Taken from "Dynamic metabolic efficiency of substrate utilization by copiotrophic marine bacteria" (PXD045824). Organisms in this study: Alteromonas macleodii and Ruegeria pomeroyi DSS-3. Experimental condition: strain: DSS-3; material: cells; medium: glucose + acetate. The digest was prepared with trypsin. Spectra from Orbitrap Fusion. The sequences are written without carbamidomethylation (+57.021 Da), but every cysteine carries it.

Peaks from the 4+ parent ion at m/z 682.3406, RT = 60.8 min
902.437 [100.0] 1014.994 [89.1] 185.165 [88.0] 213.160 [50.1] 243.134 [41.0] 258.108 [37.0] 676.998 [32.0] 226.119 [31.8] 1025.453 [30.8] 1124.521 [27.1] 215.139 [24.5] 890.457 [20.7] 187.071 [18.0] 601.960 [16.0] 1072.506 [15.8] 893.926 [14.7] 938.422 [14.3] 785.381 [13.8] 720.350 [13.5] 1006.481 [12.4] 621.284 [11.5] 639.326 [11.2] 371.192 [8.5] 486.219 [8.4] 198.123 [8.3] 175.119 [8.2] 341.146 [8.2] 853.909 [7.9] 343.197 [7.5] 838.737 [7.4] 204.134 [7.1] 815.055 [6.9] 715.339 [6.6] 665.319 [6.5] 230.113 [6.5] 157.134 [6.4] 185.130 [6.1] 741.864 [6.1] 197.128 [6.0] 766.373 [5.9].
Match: VLAGEIDPQPHSGRQEMLENHVNR
Probability: 90%
Molecular formula: C114H184N38O38S
Intensity explained: 84%
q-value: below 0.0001
From protein: Xylose isomerase (xylA, Q5LV46)
Residues: 409-432
Residues whose order the peaks leave open: V1-L2, G4-I6, P8-Q9, G13-E19, N20-N23
Assignments:
902.437 [100.0] [y15++] 1014.994 [89.1] [y17++] 185.165 [88.0] [a2+] 213.160 [50.1] [b2+] 243.134 [41.0] [EI internal] 258.108 [37.0] [QE internal] 676.998 [32.0] [y17+++] 226.119 [31.8] [PQ internal] 1025.453 [30.8] [?] 1124.521 [27.1] [y9-NH3+] 215.139 [24.5] [EI-CO internal] 890.457 [20.7] [?] 187.071 [18.0] [GE internal] 601.960 [16.0] [y15+++] 1072.506 [15.8] [y18++] 893.926 [14.7] [y15-NH3++] 938.422 [14.3] [?] 785.381 [13.8] [y13++] 720.350 [13.5] [?] 1006.481 [12.4] [y17-NH3++] 621.284 [11.5] [?] 639.326 [11.2] [y5+] 371.192 [8.5] [LAGE internal] 486.219 [8.4] [?] 198.123 [8.3] [PQ-CO internal] 175.119 [8.2] [y1+] 341.146 [8.2] [DPQ internal] 853.909 [7.9] [y14++] 343.197 [7.5] [?] 838.737 [7.4] [y22+++] 204.134 [7.1] [?] 815.055 [6.9] [y21+++] 715.339 [6.6] [y18+++] 665.319 [6.5] [?] 230.113 [6.5] [QE-CO internal] 157.134 [6.4] [LA-CO internal] 185.130 [6.1] [LA internal] 741.864 [6.1] [y12++] 197.128 [6.0] [?] 766.373 [5.9] [?].